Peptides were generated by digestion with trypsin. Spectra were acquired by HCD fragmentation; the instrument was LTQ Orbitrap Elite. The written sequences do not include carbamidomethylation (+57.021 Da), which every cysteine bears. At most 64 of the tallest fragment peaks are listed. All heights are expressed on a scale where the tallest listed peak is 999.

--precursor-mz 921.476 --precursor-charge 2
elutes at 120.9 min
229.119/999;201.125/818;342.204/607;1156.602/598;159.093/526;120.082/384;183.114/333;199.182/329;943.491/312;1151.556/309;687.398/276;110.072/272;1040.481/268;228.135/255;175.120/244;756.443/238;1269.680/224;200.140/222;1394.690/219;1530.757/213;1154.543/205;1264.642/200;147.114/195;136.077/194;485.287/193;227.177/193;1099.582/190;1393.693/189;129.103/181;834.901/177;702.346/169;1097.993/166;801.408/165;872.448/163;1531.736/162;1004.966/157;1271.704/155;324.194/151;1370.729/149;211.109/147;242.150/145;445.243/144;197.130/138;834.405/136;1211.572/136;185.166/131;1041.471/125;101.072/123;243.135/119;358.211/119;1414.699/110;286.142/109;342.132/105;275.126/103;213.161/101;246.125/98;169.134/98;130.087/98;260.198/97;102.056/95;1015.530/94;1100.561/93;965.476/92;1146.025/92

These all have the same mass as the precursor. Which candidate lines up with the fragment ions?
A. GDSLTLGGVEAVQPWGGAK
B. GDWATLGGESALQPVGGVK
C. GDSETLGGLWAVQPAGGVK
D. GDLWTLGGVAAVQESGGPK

Candidate D. Looking at matched b and y ions, we get 2 for A, 1 for B, 1 for C and 12 for D.

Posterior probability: 0.99
Fragment matches:
imm. Q	101.072
imm. E	102.056
y1-H2O+	129.103
y1-NH3+	130.087
y1+	147.114
imm. W	159.093
LGG internal	228.135
VAA internal	242.150
b3+	286.142
y4+	358.211
y5+	445.243
y7+	702.346
y8+	801.408
y9+	872.448
y10+	943.491
y12+	1099.582
y13+	1156.602
y14+	1269.680
y15+	1370.729